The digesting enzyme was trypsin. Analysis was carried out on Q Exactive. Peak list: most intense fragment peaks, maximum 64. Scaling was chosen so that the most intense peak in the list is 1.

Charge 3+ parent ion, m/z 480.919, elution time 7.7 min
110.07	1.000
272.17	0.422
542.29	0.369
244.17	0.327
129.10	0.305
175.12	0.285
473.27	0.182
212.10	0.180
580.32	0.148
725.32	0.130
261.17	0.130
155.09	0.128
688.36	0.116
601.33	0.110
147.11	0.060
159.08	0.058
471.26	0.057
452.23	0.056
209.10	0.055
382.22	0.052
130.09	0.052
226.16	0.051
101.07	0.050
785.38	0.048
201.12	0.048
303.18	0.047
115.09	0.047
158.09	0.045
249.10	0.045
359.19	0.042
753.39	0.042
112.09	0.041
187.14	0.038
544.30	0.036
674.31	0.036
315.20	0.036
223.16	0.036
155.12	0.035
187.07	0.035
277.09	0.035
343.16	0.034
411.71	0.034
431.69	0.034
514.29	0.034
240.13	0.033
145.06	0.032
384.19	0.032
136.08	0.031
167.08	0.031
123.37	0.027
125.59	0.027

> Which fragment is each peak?
y1	147.11
y2	244.17
y3	315.20
y5	473.27
y6	544.30
y7	601.33
y8	688.36
b5	471.26
b6	542.29
b8	753.39
y1-H2O	129.10
y1-NH3	130.09
y2-H2O	226.16
y9-NH3	785.38
b9-H2O²⁺	411.71
int. AAP	240.13
int. AEAA	343.16

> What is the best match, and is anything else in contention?
KAEAAAPNSGASAAPK 0.99

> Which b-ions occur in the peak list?
b5, b6 and b8.

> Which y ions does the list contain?
y1, y2, y3, y5, y6, y7 and y8.

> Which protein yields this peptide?
Uncharacterized protein (MXAN_3387, Q1D6Y9), residues 49 to 64.